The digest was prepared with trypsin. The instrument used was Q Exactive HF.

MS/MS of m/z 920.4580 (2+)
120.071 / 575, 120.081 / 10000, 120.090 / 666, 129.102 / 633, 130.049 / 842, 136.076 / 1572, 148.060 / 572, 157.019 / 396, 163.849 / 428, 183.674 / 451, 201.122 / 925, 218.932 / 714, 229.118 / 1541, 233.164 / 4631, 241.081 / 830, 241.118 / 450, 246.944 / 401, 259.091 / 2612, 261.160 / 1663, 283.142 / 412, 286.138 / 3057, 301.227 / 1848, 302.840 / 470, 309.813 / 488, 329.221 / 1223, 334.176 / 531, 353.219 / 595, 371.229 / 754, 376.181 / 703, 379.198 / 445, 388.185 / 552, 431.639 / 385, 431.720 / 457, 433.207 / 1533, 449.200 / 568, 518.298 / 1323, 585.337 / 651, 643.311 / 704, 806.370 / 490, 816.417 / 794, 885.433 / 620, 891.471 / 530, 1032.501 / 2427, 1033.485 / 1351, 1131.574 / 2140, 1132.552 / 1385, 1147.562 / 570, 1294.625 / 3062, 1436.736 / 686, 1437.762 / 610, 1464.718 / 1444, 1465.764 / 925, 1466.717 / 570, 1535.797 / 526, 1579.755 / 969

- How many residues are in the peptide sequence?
  16 residues in total.

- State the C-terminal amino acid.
  It is glutamate (E).

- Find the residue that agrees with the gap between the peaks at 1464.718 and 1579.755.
  Between the peaks lies a gap of 115.037, matching aspartate (D), for which the residue mass is 115.027.

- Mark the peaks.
  imm. F 120.081, y1-H2O 130.049, imm. Y 136.076, y1 148.060, internal LD-CO 201.122, internal LD 229.118, a2 233.164, y2-H2O 259.091, b2 261.160, internal LDG 286.138, internal GLY 334.176, b3 376.181, b4 433.207, internal DGLY 449.200, y7 816.417, y9 1032.501, y10 1131.574, y11 1294.625, y13 1464.718, y14 1579.755

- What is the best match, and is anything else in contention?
    FLDGLYVSERGNIVEE [secure]

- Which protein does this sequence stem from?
  Glutaredoxin (ABL_04082, A0A100IHH4, Aspergillus niger), residues 402 to 417; the same sequence is also encoded elsewhere (other genes: 8).

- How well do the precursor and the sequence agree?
  With a calculated m/z of 920.4598, the error comes to -2.0 ppm.

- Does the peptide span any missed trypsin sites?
  The sequence shows 1: after R10.